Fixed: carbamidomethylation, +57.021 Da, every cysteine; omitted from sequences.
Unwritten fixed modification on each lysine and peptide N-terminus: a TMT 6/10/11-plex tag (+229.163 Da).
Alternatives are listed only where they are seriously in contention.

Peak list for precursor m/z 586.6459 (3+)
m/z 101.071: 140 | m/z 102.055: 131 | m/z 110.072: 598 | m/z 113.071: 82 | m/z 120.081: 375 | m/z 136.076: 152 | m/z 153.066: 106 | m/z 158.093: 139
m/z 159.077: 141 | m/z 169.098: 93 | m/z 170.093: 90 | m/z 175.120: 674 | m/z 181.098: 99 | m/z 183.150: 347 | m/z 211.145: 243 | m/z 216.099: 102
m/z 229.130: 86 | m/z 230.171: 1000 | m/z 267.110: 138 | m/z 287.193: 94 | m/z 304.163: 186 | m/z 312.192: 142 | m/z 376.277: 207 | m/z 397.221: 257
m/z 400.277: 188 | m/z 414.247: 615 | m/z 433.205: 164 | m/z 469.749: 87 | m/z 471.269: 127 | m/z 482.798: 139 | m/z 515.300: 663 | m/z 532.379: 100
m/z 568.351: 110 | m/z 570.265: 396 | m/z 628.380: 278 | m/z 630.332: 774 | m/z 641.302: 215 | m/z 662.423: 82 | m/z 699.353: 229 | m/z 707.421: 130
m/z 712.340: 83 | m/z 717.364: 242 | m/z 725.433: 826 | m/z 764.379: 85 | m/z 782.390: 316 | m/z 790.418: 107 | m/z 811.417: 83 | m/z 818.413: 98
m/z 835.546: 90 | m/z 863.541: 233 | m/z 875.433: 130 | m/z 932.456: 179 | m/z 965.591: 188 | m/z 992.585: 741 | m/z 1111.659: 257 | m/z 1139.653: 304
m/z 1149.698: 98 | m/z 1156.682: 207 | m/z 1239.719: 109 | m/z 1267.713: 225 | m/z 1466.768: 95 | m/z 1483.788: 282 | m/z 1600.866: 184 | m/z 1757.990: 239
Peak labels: 158.093 y1-NH3, 175.120 y1, 216.099 internal-TGG, 229.130 y2-NH3, 230.171 whole tag, 287.193 b1, 312.192 internal-TPL, 397.221 y4-NH3, 400.277 b2, 414.247 y4, 515.300 b3, 628.380 y6, 630.332 b4, 699.353 b5-H2O, 707.421 y7-H2O, 717.364 b5, 725.433 y7, 790.418 a6, 818.413 b6, 875.433 b7, 932.456 b8
Putative peptide: GLDDSTGGTPLTPAAR
Chance of being right: 99%
Calculated monoisotopic mass: 1756.9158 Da | Error: +0.0 ppm | Bond coverage: 12 of 15 | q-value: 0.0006 | Protein: Nuclear distribution protein nudE homolog 1 (NDE1, Q9NXR1) | Taxon: Homo sapiens | Precursor neutral mass: 1756.916 Da | Order not shown by the fragments: L11-T12, P13-A15

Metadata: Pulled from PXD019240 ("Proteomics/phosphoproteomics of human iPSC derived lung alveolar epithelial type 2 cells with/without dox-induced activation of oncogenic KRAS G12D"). Sample origin: Homo sapiens. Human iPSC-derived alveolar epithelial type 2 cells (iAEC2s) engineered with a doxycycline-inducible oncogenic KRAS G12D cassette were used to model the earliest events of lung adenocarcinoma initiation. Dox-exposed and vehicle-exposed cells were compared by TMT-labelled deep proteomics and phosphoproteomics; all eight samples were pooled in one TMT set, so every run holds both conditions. The sample: strain: iPSC line with NKX2-1 GFP and SFTPC tdTomato reporters; material: iPSC-derived alveolar epithelial type 2 cells; genotype: doxycycline-inducible KRAS G12D in AAVS1; extract: whole proteome; tmt mix: doxycycline vs vehicle. Protease used: trypsin. The peptides were measured on Q Exactive HF-X. These are deconvoluted peaks, so an ion of higher charge, the precursor included, can appear at its 1+ m/z.